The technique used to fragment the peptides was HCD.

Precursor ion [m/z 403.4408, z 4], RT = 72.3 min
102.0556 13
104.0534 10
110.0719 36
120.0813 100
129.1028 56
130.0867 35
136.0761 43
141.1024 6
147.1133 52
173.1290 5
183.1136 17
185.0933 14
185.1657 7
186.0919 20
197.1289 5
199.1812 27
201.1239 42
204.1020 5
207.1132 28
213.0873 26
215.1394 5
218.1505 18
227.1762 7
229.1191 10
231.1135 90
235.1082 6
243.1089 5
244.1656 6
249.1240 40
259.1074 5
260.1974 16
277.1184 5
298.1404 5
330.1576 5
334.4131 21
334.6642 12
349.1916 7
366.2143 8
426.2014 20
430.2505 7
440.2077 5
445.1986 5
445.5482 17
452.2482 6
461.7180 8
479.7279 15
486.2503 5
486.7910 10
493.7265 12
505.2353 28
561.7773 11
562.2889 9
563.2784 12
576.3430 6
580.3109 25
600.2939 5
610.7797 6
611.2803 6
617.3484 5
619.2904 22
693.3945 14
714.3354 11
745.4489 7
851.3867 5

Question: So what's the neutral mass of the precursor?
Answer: Neutral mass = 4 × (m/z − 1.00728) = 1609.734 Da.

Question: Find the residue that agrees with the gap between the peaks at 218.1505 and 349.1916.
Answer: The distance between the peaks is 131.0411, which fits the residue mass of methionine (M), 131.0405.

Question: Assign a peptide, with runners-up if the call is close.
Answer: EFPDLSAHNNHMAK
How sure: 99%

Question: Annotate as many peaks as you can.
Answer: 102.0556 -> a1 | 104.0534 -> M immonium | 110.0719 -> H immonium | 120.0813 -> F immonium | 129.1028 -> y1-H2O | 130.0867 -> y1-NH3 | 147.1133 -> y1 | 185.0933 -> int. PD-CO | 201.1239 -> y2-NH3 | 213.0873 -> int. PD | 218.1505 -> y2 | 229.1191 -> int. DL | 249.1240 -> a2 | 259.1074 -> b2-H2O | 277.1184 -> b2 | 334.4131 -> y12^4+ | 334.6642 -> y12^4+ M+1 | 349.1916 -> y3 | 426.2014 -> y7^2+ | 440.2077 -> b8-H2O^2+ | 445.5482 -> y12^3+ | 461.7180 -> y8^2+ | 486.2503 -> y4 | 505.2353 -> y9^2+ | 561.7773 -> y10^2+ | 600.2939 -> y5 | 610.7797 -> y11-NH3^2+ | 611.2803 -> y11-NH3^2+ M+1 | 619.2904 -> y11^2+ | 714.3354 -> y6 | 851.3867 -> y7